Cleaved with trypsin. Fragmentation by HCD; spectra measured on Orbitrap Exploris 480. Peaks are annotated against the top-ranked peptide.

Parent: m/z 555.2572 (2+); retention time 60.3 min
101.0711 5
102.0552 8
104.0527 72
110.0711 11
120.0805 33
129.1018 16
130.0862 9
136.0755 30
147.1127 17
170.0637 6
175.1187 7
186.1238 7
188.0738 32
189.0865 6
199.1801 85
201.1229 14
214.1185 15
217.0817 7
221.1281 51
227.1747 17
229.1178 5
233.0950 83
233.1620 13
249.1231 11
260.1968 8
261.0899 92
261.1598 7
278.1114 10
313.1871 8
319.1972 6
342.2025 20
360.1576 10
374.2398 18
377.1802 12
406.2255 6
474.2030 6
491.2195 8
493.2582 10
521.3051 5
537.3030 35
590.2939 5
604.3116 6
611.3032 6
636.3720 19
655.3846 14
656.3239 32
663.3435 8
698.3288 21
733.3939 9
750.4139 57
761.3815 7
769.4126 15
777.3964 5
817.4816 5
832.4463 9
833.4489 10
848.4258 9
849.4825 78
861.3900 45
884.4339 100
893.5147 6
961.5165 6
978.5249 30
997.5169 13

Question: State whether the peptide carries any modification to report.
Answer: Yes, it is modified: carbamidomethylation on C5.

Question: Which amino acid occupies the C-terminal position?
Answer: Arginine, i.e. R.

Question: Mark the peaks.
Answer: 120.0805 = imm(F) | 136.0755 = imm(Y) | 175.1187 = y1 | 221.1281 = a2 | 249.1231 = b2 | 698.3288 = y5 | 861.3900 = y6

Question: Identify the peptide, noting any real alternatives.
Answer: TFYSC[+57.0215]LYR [95%]
Probable co-eluting peptide: MEVNVYNIK/2 at m/z 555.29, with 147.1127 = y1 | 260.1968 = y2 | 261.0899 = b2 | 360.1576 = b3 | 374.2398 = y3 | 474.2030 = b4 | 537.3030 = y4 | 636.3720 = y5 | 750.4139 = y6 | 849.4825 = y7 | 978.5249 = y8